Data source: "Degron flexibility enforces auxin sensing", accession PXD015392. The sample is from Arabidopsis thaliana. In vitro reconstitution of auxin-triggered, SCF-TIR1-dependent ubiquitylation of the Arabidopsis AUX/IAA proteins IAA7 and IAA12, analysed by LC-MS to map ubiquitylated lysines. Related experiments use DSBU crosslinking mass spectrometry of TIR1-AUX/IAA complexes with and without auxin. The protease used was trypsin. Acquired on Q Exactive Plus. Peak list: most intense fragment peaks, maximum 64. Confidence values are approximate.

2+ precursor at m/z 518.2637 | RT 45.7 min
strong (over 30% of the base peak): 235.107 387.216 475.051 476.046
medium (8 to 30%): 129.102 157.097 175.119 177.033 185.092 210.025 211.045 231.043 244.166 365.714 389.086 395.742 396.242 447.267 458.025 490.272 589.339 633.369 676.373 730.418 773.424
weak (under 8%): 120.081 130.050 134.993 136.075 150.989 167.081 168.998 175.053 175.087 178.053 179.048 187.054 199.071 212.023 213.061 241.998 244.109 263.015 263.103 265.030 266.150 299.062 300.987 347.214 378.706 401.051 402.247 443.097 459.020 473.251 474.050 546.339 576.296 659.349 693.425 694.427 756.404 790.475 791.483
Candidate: DFPSVGSK[Carbamyl]R
Confidence: 90%
Modified residues: carbamylation on K8 | Chemical formula: C44H70N14O15 | Calculated mass: 1034.5145 Da | Precursor mass error: -1.6 ppm | Explained intensity: 28% | Backbone bonds with an ion: 5 of 8
Identified fragments:
120.081	immonium F
175.119	y(1)
235.107	a(2)
263.103	b(2)
378.706	y(7)-17(2+)
387.216	y(7)(2+)
473.251	y(4)-17
490.272	y(4)
589.339	y(5)
659.349	y(6)-17
676.373	y(6)
756.404	y(7)-17
773.424	y(7)